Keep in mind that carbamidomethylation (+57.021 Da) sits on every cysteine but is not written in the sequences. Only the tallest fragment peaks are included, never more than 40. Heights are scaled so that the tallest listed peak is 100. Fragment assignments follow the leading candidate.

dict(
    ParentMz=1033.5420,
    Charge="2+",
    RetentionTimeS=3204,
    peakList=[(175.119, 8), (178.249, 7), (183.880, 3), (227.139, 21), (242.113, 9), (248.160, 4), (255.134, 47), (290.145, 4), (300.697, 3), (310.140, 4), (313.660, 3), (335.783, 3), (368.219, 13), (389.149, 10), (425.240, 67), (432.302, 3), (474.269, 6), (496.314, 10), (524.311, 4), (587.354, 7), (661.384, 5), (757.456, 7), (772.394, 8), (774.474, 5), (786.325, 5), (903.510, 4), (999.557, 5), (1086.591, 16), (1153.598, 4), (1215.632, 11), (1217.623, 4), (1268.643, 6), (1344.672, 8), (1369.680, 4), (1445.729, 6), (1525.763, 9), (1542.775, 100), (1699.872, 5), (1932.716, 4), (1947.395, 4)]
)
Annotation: {"y1+ +R": 175.119, "y2+ +D": 290.145, "y4+ +AI": 474.269, "y5+ +L": 587.354, "y7+ +GL": 757.456, "y10+ +GNA": 999.557, "y11+ +S": 1086.591, "y12+ +E": 1215.632, "y13+ +E": 1344.672, "y14+ +T": 1445.729, "y15+ +P": 1542.775, "b2+ +[Delta:H(2)C(2)]-VE": 255.134, "b3+ +L": 368.219, "b4+ +G": 425.240, "b5+ +V": 524.311, "y15-NH3+": 1525.763, "a2+": 227.139, "a5+": 496.314}
Candidate sequences:
1) [Delta:H(2)C(2)]-VELGVPTEESGNAGLLAIDR (confidence 90%)
Modified residues: an acetaldehyde adduct on the N-terminus
Theoretical neutral mass: 2065.0691 Da
Error: +0.1 ppm
Cleavages seen: 14 of 19
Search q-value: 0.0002
Observed mass: 2065.069 Da
Residues the ladder does not order: V1-E2, G11-A13, G14-L15, A17-I18

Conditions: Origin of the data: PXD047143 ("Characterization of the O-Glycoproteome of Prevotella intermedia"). Organism(s): Prevotella intermedia ATCC 25611 = DSM 20706. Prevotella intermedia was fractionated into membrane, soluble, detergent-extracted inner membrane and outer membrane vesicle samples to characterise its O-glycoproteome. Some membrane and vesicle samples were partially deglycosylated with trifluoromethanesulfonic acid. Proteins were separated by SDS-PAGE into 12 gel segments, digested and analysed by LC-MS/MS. The sample: strain: ATCC 25611. Protease for the digest: trypsin. Instrument of acquisition: Orbitrap Fusion Lumos.